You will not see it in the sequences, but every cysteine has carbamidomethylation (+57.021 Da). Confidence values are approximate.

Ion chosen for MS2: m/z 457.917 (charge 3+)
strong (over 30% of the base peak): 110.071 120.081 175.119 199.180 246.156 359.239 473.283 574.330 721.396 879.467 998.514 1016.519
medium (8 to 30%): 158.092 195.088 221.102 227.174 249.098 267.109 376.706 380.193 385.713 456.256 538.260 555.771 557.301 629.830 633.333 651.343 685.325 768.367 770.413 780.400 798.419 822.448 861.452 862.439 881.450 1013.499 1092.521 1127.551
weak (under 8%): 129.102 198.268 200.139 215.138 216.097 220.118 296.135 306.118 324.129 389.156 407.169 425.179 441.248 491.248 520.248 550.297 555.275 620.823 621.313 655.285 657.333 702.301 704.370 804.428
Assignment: ILEHGTFTNLAR (very high, 99%)
Modifications: none
Molecular formula: C61H98N18O18
Calculated mass: 1370.7306 Da
Share of listed intensity explained: 87%
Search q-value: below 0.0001
Protein's organism: Sordaria macrospora
Measured neutral mass: 1370.729 Da
Identified fragments:
m/z 110.07: Imm-H
m/z 120.08: Imm-F
m/z 158.09: y1-17
m/z 175.12: y1
m/z 195.09: internal HG
m/z 199.18: a2
m/z 216.10: internal TN
m/z 227.17: b2
m/z 246.16: y2
m/z 249.10: internal EH-18
m/z 267.11: internal EH
m/z 296.14: internal HGT
m/z 306.12: internal EHG-18
m/z 324.13: internal EHG
m/z 359.24: y3
m/z 380.19: internal LEH
m/z 425.18: internal EHGT
m/z 456.26: y4-17
m/z 473.28: y4
m/z 550.30: b5
m/z 557.30: y5-17
m/z 574.33: y5
m/z 620.82: y11-18^2+
m/z 621.31: y11-17^2+
m/z 629.83: y11^2+
m/z 633.33: b6-18
m/z 651.34: b6
m/z 704.37: y6-17
m/z 721.40: y6
m/z 770.41: a7
m/z 780.40: b7-18
m/z 798.42: b7
m/z 804.43: y7-18
m/z 822.45: y7
m/z 861.45: y8-18
m/z 862.44: y8-17
m/z 879.47: y8
m/z 881.45: b8-18
m/z 998.51: y9-18
m/z 1013.50: b9
m/z 1016.52: y9
m/z 1127.55: y10-18

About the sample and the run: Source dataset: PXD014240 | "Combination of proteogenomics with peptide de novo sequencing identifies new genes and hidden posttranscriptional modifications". Sample source (organism): Sordaria macrospora. Experimental condition: strain: R19027 (wild type); genotype: wild type; genome: PRJNA391581; material: mycelium; time: 7 days; medium: BMM liquid medium; method: trypsin digestion, pH 8. The digestion used trypsin.